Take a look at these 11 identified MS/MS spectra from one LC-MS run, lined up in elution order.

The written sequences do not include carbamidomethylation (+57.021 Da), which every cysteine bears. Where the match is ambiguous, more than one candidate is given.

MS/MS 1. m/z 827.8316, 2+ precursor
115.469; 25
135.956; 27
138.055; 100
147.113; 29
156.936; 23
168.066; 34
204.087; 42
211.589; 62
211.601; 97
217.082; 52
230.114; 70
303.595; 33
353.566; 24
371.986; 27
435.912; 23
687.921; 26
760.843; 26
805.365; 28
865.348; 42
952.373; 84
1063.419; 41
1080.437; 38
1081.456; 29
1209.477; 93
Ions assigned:
147.113	y1 +K
865.348	y7
952.373	y8 +S
1080.437	y9 +Q
1209.477	y10 +E
217.082	b2 +SE
Match: SETQEQSEEEDSEK 90%
Bonds covered: 6 of 13
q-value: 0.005
Protein: Leucine-rich repeat serine/threonine-protein kinase 2 (Lrrk2, Q5S006)

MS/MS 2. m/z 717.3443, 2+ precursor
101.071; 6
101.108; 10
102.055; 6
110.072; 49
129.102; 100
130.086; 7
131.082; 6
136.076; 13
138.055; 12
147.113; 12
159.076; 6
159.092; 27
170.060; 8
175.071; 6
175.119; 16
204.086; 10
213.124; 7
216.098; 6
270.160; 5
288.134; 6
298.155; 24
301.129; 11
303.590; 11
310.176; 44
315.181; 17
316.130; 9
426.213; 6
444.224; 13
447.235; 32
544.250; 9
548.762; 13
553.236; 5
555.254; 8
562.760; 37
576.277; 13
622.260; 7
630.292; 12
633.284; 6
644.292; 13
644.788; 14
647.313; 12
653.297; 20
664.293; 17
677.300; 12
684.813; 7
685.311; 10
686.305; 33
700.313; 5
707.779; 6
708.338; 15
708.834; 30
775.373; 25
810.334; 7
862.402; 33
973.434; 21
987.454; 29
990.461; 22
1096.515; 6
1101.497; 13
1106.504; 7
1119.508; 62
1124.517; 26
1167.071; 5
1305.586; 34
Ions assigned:
147.113	y1 +K
310.176	y2 +Y
447.235	y3 +H
576.277	y4 +E
647.313	y5 +A
775.373	y7 +GA
862.402	y8 +S
990.461	y9 +Q
1119.508	y10 +E
1305.586	y11 +W
653.297	y11++
315.181	b2 +KW
444.224	b3 +E
987.454	b9
1124.517	b10 +H
562.760	b10++
644.292	b11++ +Y
129.102	y1-H2O
130.086	y1-NH3
630.292	y5-NH3
973.434	y9-NH3
1101.497	y10-H2O
644.788	y11-NH3++
298.155	b2-NH3
426.213	b3-H2O
555.254	b4-NH3
1106.504	b10-H2O
101.108	a1
1096.515	a10
708.338	p-H2O++
708.834	p-NH3++
216.098	int. QS
288.134	int. WE-CO
301.129	int. HY
316.130	int. WE
101.071	immonium Q
102.055	immonium E
110.072	immonium H
136.076	immonium Y
159.092	immonium W
Match: KWEQSGAAEHYK 99%
Bonds covered: 10 of 11
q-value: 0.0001
Protein: H-2 class I histocompatibility antigen, D-B alpha chain (H2-D1, P01899)

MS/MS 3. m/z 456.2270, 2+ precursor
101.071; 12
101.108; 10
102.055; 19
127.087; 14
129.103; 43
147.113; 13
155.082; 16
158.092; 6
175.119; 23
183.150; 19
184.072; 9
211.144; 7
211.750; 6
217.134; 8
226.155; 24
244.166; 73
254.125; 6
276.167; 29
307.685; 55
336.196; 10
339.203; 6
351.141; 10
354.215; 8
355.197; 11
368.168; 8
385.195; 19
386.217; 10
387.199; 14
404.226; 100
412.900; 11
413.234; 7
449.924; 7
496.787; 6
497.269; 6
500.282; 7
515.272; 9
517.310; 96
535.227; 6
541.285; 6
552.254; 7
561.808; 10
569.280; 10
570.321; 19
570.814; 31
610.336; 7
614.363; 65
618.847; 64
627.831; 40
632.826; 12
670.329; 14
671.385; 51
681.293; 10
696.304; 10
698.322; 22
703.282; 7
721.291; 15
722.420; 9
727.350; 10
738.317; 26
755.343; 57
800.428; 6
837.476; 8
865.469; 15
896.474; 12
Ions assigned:
147.113	y1 +K
244.166	y2 +P
800.428	y7
129.103	y1-H2O
226.155	y2-H2O
354.215	y3-H2O
355.197	y3-NH3
101.071	immonium Q
101.108	immonium K
102.055	immonium E
Match: [Gln->pyro-Glu]-QTTEPQPK 90%
Bonds covered: 3 of 7
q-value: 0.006
Protein: Neutrophil cytosol factor 2 (Ncf2, O70145)

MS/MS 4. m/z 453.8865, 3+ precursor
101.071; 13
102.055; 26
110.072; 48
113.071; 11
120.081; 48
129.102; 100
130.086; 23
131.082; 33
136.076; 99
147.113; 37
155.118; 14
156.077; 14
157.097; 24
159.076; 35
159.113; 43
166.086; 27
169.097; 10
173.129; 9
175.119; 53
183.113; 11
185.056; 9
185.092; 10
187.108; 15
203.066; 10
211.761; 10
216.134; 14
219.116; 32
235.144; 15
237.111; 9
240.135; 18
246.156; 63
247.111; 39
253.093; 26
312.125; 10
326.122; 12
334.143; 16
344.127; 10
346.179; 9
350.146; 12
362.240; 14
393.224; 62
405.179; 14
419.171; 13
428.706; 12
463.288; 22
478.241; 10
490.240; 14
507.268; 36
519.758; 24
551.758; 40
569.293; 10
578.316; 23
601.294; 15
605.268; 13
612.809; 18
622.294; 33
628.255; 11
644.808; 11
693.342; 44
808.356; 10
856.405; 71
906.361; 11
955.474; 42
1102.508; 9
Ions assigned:
147.113	y1 +K
362.240	y3 +SK
463.288	y4 +T
578.316	y5 +D
693.342	y6 +D
856.405	y7 +Y
428.706	y7++
955.474	y8 +V
478.241	y8++
1102.508	y9 +M[Oxidation]
551.758	y9++
601.294	y10++ +V
644.808	y11++ +S
159.076	b2 +AS
405.179	b4 +VM[Oxidation]
129.102	y1-H2O
130.086	y1-NH3
519.758	y9-CH4SO++
569.293	y10-CH4SO++
612.809	y11-CH4SO++
240.135	b3-H2O
131.082	a2
334.143	int. SVM[Oxidation]
346.179	int. VM[Oxidation]V
136.076	immonium Y
Match: ASVM[Oxidation]VYDDTSKK 99%
Bonds covered: 10 of 11
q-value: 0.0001
Protein: Ena/VASP-like protein (Evl, P70429)

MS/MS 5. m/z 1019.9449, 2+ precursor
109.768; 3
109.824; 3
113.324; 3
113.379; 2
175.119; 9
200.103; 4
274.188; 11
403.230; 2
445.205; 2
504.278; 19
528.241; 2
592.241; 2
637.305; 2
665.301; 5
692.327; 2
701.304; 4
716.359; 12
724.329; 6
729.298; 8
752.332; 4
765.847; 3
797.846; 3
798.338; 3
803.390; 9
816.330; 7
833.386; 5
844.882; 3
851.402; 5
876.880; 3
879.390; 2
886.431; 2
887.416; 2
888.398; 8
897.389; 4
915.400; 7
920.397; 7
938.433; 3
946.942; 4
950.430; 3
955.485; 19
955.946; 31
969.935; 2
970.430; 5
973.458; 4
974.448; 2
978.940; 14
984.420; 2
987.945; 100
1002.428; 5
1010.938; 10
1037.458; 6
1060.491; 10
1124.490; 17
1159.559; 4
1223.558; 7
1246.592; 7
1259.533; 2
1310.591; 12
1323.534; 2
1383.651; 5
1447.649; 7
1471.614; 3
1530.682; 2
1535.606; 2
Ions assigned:
175.119	y1 +R
274.188	y2 +V
403.230	y3 +E
504.278	y4 +T
716.359	y6 +PD
803.390	y7 +S
950.430	y8 +M[Oxidation]
1037.458	y9 +S
1124.490	y10 +S
1223.558	y11 +V
1310.591	y12 +S
1447.649	y13 +H
724.329	y13++
797.846	y14++ +M[Oxidation]
876.880	y16++ +SA
920.397	y17++ +S
984.420	y18++ +Q
200.103	b2 +AQ
445.205	b5 +SSA
592.241	b6 +M[Oxidation]
729.298	b7 +H
816.330	b8 +S
915.400	b9 +V
1002.428	b10 +S
1323.534	b13 +SM[Oxidation]S
1535.606	b15 +PD
886.431	y8-CH4SO
973.458	y9-CH4SO
1060.491	y10-CH4SO
1159.559	y11-CH4SO
1246.592	y12-CH4SO
1383.651	y13-CH4SO
692.327	y13-CH4SO++
1530.682	y14-CH4SO
765.847	y14-CH4SO++
844.882	y16-CH4SO++
888.398	y17-CH4SO++
528.241	b6-CH4SO
665.301	b7-CH4SO
752.332	b8-CH4SO
851.402	b9-CH4SO
897.389	b9-H2O
938.433	b10-CH4SO
1259.533	b13-CH4SO
1471.614	b15-CH4SO
701.304	a7
987.945	p-CH4SO++
1010.938	p-H2O++
Match: AQSSAM[Oxidation]HSVSSM[Oxidation]SPDTEVR 99%
Bonds covered: 16 of 18
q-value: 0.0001
Protein: Tyrosine-protein phosphatase non-receptor type 1 (Ptpn1, P35821)

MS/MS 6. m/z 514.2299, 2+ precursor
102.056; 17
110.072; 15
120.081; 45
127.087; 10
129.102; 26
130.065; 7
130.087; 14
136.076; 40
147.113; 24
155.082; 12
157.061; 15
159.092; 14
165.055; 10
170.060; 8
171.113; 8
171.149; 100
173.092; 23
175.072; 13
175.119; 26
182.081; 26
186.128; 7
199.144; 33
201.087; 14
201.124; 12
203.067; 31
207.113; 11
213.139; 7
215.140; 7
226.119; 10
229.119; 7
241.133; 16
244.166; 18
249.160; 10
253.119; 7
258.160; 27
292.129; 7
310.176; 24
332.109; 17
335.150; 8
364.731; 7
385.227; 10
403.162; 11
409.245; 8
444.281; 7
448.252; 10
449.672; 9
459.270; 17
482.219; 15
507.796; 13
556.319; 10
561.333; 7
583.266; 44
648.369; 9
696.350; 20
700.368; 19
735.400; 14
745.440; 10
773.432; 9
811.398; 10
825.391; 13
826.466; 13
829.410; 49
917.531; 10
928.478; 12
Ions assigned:
175.119	y1 +R
335.150	y2 +C
482.219	y3 +F
583.266	y4 +T
696.350	y5 +L
825.391	y6 +E
203.067	b2 +SD
332.109	b3 +E
175.072	a2
102.056	immonium E
120.081	immonium F
Match: SDELTFCR 99%
Bonds covered: 6 of 7
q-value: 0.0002
Protein: 1-phosphatidylinositol 4,5-bisphosphate phosphodiesterase gamma-2 (Plcg2, Q8CIH5)
Looks chimeric with: VVEGSFVYK (2+, m/z 514.28): y1 147.113, b2 199.144, y2 310.176, y3 409.245, y6 700.368, y7 829.410, y8 928.478

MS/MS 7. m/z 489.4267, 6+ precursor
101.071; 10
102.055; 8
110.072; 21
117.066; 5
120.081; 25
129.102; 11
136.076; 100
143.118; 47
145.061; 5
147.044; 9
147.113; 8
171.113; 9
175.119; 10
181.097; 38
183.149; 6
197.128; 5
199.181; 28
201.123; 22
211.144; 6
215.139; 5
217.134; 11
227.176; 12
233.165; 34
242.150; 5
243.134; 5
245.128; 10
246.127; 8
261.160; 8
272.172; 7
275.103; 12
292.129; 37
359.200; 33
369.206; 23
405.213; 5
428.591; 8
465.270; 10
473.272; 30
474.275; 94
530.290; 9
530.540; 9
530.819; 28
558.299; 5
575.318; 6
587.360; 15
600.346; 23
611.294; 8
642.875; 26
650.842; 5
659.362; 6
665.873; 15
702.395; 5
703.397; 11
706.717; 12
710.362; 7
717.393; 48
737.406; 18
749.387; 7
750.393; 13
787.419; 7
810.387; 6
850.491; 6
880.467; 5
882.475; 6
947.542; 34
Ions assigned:
175.119	y1 +R
659.362	y5
787.419	y6 +Q
665.873	y11++
882.475	y15++
706.717	y18+++ +PEK
171.113	b2 +GL
143.118	a2
101.071	immonium Q
102.055	immonium E
110.072	immonium H
120.081	immonium F
Match: GLGSQLEEPEKPHAQPPVHLQSLFHR 90%
Bonds covered: 7 of 25
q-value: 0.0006
Protein: WD repeat-containing protein 81 (Wdr81, Q5ND34)
Looks chimeric with: YQILPLHSQIPR (3+, m/z 488.95): y2 272.172, b2 292.129, b3 405.213, y5 600.346, y6 737.406, y7 850.491, y8 947.542

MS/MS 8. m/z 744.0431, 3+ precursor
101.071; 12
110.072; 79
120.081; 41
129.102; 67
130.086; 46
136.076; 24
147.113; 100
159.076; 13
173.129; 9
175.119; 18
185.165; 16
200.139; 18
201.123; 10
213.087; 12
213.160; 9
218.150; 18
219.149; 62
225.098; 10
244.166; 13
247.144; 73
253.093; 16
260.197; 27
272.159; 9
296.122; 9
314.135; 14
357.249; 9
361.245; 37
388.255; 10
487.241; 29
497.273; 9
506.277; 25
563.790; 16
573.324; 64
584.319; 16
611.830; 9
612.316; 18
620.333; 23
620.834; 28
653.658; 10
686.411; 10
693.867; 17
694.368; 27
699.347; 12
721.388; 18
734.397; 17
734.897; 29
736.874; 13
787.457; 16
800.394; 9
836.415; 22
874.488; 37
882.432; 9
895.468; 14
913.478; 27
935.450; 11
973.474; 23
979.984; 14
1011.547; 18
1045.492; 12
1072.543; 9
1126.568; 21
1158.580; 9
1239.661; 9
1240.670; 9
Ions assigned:
147.113	y1 +K
218.150	y2 +A
388.255	y4 +GL
721.388	y7 +GFE
836.415	y8 +D
973.474	y9 +H
487.241	y9++
1072.543	y10 +V
979.984	y18++
653.658	y18+++
159.076	b2 +TG
272.159	b3 +I
882.432	b9
1045.492	b10 +Y
1158.580	b11 +I
129.102	y1-H2O
130.086	y1-NH3
200.139	y2-H2O
201.123	y2-NH3
244.166	a3
110.072	immonium H
120.081	immonium F
136.076	immonium Y
Match: TGISEGHTVYIVHDGFEGLAK 99%
Bonds covered: 11 of 20
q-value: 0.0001
Protein: ATP-dependent 6-phosphofructokinase, liver type (Pfkl, P12382)
Looks chimeric with: VFLDHSTLPDTLK (2+, m/z 743.40): b2 247.144, y2 260.197, y3 361.245, y5 573.324, b5 612.316, y6 686.411, b6 699.347, y7 787.457, b7 800.394, y8 874.488, b8 913.478, y9 1011.547, y10 1126.568, y11 1239.661

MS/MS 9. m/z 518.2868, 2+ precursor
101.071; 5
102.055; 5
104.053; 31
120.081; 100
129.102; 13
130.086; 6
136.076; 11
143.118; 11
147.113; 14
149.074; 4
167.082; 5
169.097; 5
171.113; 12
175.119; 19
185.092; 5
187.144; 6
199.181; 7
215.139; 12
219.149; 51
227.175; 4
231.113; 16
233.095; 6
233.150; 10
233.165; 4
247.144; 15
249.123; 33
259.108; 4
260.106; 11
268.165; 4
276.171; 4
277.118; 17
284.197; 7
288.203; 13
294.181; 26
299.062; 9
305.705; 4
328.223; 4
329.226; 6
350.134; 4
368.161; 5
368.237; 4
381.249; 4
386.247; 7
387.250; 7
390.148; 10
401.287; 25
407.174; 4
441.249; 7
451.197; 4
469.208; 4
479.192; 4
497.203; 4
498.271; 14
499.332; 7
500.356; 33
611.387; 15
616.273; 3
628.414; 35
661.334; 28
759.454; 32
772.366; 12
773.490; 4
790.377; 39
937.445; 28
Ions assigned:
175.119	y1 +R
288.203	y2 +L
401.287	y3 +L
500.356	y4 +V
628.414	y5 +Q
759.454	y6 +M
277.118	b2 +EF
611.387	y5-NH3
259.108	b2-H2O
390.148	b3-H2O
102.055	a1
249.123	a2
199.181	int. LL-CO
227.175	int. LL
260.106	int. MQ
407.174	int. FMQ
101.071	immonium Q
104.053	immonium M
120.081	immonium F
Match: EFMQVLLR 99%
Bonds covered: 6 of 7
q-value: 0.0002
Protein: WD repeat- and FYVE domain-containing protein 4 (Wdfy4, E9Q2M9)
Looks chimeric with: VFEYGFFK (2+, m/z 518.76): y1 147.113, b2 247.144, y2 294.181, y3 441.249, y4 498.271, y5 661.334, y6 790.377, y7 937.445

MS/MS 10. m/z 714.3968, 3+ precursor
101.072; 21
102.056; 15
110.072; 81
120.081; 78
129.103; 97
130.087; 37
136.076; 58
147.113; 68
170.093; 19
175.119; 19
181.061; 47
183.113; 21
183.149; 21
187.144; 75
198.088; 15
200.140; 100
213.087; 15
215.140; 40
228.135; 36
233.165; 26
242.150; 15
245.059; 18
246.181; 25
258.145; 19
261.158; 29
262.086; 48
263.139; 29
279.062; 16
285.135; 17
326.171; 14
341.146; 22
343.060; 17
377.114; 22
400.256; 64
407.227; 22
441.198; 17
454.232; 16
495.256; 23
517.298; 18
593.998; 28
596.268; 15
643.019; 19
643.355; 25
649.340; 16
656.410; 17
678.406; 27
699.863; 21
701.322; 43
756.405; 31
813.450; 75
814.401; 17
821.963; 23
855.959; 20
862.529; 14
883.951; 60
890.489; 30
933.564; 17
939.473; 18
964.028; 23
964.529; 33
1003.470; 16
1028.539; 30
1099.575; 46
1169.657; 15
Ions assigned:
147.113	y1 +K
517.298	y4 +LQE
821.963	y13++
890.489	y14++ +H
593.998	y14+++
964.028	y15++ +F
643.019	y15+++
215.140	b2 +TL
699.863	b11++
756.405	b12++ +L
129.103	y1-H2O
130.087	y1-NH3
258.145	y2-H2O
813.450	y13-NH3++
187.144	a2
101.072	immonium Q
102.056	immonium E
110.072	immonium H
120.081	immonium F
643.355	y15+++ iso1
964.529	y15++ iso1
Match: TLFHQLRPEEFLILQEK 90%
Bonds covered: 7 of 16
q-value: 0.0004
Protein: NFX1-type zinc finger-containing protein 1 (Znfx1, Q8R151)

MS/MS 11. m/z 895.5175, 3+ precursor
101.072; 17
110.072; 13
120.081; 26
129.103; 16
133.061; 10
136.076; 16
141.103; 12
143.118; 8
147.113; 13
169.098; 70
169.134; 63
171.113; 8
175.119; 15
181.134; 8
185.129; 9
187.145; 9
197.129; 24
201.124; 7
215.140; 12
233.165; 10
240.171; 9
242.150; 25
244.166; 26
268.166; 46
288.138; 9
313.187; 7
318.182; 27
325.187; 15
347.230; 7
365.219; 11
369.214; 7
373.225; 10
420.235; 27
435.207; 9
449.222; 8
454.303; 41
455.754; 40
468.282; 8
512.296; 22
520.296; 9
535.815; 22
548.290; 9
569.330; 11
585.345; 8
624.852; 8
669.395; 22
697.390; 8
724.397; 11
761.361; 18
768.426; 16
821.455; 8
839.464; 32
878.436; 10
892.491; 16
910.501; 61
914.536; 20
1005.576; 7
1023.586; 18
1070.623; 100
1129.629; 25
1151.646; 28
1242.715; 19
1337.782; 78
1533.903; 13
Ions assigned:
147.113	y1 +K
347.230	y3 +SL
1070.623	y10
535.815	y10++
585.345	y11++ +V
1337.782	y13 +PA
669.395	y13++
1533.903	y15 +PV
569.330	b6
697.390	b8 +GA
768.426	b9 +A
839.464	b10 +A
910.501	b11 +A
1023.586	b12 +L
1151.646	b13 +Q
129.103	y1-H2O
914.536	y18-H2O++
821.455	b10-H2O
892.491	b11-H2O
1005.576	b12-H2O
171.113	a2
268.166	int. VPA
313.187	int. ALQ
325.187	int. QPV
365.219	int. PVPA
369.214	int. PTGL
468.282	int. PTGLV
101.072	immonium Q
Match: TPTGLVGAAAALQPVPAVPSALQNISLK 85%
Bonds covered: 12 of 27
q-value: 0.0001
Protein: TBC1 domain family member 2A (Tbc1d2, B1AVH7)

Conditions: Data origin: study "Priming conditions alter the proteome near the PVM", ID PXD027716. The origin of the sample is Mus musculus. Cleavage enzyme: trypsin. Spectra were acquired by HCD fragmentation; the instrument was Q Exactive HF.